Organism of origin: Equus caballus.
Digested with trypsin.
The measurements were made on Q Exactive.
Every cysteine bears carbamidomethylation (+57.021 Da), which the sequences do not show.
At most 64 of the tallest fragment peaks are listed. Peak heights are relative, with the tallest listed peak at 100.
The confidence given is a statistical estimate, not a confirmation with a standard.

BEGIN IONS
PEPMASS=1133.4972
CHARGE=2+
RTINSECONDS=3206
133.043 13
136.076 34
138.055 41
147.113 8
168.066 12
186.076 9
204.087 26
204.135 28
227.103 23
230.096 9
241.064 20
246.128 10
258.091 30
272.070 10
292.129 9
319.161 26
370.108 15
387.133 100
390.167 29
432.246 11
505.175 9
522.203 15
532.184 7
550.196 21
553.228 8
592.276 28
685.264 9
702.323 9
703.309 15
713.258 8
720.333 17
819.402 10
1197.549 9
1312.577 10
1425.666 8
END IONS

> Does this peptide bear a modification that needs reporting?
Yes, record deamidation on N17.

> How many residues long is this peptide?
Peptide length = 19 residues.

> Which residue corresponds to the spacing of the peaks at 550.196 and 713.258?
Delta = 163.062; match: tyrosine (Y) (residue mass 163.063).

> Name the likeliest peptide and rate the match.
CPEYYQLDGSSFVQCIN[Deamidated]GK, very high, 99%

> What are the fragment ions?
b3 387.133; immonium Y 136.076; b2 258.091; int(PEY) 390.167; y2 204.135; y5 592.276; y3 319.161; int(PE) 227.103; b4 550.196; y6 720.333; a4 522.203; y6-NH3 703.309; a1 133.043; y4 432.246; y7 819.402; y12 1312.577; y11 1197.549; a2 230.096; a5 685.264; int(YQ) 292.129; y1 147.113; b5 713.258; y13 1425.666; int(PEYY) 553.228; b4-H2O 532.184